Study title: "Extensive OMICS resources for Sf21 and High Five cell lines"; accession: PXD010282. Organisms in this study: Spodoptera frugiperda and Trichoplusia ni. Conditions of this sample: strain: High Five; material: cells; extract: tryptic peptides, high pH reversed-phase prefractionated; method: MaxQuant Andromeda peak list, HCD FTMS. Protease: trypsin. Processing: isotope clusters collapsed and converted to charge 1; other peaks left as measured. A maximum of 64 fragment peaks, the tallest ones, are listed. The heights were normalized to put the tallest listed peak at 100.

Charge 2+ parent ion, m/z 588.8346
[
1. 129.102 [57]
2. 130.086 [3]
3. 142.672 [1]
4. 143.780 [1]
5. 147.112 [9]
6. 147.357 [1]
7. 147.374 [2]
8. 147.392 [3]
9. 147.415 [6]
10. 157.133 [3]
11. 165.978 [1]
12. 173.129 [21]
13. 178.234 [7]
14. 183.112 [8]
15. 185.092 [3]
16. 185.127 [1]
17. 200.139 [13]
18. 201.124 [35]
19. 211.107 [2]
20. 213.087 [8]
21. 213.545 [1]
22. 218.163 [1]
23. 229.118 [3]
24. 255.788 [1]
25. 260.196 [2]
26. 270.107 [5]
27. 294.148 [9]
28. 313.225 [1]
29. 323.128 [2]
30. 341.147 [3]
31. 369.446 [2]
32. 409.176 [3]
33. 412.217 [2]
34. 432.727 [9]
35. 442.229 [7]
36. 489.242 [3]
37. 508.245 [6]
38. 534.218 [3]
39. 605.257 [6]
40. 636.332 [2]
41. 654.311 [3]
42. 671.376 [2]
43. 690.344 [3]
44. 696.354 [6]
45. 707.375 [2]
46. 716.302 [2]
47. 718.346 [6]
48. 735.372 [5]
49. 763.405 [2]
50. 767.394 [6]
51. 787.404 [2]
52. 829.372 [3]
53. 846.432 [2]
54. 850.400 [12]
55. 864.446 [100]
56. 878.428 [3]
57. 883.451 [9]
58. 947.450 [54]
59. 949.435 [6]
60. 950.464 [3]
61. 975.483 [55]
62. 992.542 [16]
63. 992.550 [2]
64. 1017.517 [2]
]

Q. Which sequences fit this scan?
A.
#1 LAKPASYDAIK [0.99]

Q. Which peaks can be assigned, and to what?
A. 129.102 (y(1)-18), 130.086 (y(1)-17), 147.112 (y(1)), 157.133 (a(2)), 185.127 (b(2)), 260.196 (y(2)), 313.225 (b(3)), 432.727 (y(8)(2+)), 534.218 (internal PASYD), 605.257 (internal PASYDA), 696.354 (y(6)), 767.394 (y(7)), 846.432 (b(8)), 864.446 (y(8)), 992.542 (y(9))

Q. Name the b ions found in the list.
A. b2, b3 and b8.

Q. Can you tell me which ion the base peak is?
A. The ion observed at m/z 864.446 is y(8). It represents the last 8 residues (PASYDAIK), charge 1+.

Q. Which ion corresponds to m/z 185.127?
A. The peak at m/z 185.127 comes from b(2), that is, the first 2 residues (LA), charge 1+.

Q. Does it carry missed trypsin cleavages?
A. No.